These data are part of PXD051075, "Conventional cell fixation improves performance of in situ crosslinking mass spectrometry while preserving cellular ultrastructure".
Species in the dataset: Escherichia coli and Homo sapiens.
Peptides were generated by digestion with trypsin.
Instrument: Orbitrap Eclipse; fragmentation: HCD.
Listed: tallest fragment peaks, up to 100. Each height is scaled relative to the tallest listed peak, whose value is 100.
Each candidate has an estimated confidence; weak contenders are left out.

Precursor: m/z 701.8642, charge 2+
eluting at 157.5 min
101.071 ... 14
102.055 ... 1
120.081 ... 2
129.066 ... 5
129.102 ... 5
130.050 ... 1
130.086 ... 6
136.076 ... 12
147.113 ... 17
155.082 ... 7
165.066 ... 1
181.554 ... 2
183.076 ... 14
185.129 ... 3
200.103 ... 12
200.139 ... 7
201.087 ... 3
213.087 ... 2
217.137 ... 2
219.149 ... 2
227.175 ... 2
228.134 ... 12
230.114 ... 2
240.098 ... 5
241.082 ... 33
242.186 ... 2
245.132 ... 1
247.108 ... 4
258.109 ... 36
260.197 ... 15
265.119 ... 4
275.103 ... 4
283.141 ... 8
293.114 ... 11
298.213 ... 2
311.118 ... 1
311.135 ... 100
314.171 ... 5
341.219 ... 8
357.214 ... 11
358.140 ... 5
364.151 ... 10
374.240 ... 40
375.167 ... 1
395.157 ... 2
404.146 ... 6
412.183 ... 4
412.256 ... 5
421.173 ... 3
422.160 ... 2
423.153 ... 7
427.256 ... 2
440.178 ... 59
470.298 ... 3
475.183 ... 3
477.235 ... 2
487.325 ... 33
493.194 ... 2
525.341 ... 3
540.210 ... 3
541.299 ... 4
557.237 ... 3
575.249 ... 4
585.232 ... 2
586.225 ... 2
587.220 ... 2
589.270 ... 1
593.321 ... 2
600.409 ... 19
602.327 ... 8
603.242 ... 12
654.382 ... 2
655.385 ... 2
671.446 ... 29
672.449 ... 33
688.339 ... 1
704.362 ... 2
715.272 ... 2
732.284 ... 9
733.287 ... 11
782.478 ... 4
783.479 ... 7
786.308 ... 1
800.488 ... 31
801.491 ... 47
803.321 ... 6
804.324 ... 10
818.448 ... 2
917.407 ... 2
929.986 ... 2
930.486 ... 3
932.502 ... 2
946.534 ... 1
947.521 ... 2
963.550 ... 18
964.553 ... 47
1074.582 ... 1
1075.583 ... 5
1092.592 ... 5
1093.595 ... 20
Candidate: [Gln->pyro-Glu]-QAQEYEALLNIK
Est. probability: 99%
Alternative assignments: nothing close
PTMs: cyclisation to pyroglutamate on the N-terminus
Elemental formula: C63H99N15O21
Theoretical neutral mass: 1401.7140 Da
Precursor error: -0.1 ppm
Matched intensity: 68%
Bonds covered: 10 of 11
Protein match: Keratin, type I cytoskeletal 18 (KRT18, P05783)
Residues: 359-370
Species: Homo sapiens
Order not shown by the fragments: Q1-A2
What each peak is: {"immonium Q": 101.07, "immonium E": 102.06, "y1-H2O+": 129.10, "y1-NH3+": 130.09, "immonium Y": 136.08, "y1+": 147.11, "a2+": 155.08, "b2-H2O+": 165.07, "b2+": 183.08, "AL internal": 185.13, "AQ internal": 200.10, "LN-CO internal": 200.14, "EA internal": 201.09, "LL internal": 227.18, "LN internal": 228.13, "QE-CO internal": 230.11, "QE-H2O internal": 240.10, "y2-H2O+": 242.19, "QE internal": 258.11, "y2+": 260.20, "EY-CO internal": 265.12, "EY-H2O internal": 275.10, "a3+": 283.14, "EY internal": 293.11, "ALL internal": 298.21, "b3+": 311.14, "EAL internal": 314.17, "LLN internal": 341.22, "y3-NH3+": 357.21, "YEA internal": 364.15, "y3+": 374.24, "a4+": 412.18, "ALLN internal": 412.26, "QEY internal": 421.17, "b4-NH3+": 423.15, "EALL internal": 427.26, "b4+": 440.18, "y4-NH3+": 470.30, "YEAL internal": 477.24, "y4+": 487.33, "EYEA internal": 493.19, "a5+": 575.25, "b5-H2O+": 585.23, "y5+": 600.41, "b5+": 603.24, "y6+": 671.45, "b6+": 732.28, "y7-H2O+": 782.48, "y7+": 800.49, "b7+": 803.32, "y8-NH3+": 946.53, "y8+": 963.55, "y9-H2O+": 1074.58, "y9+": 1092.59}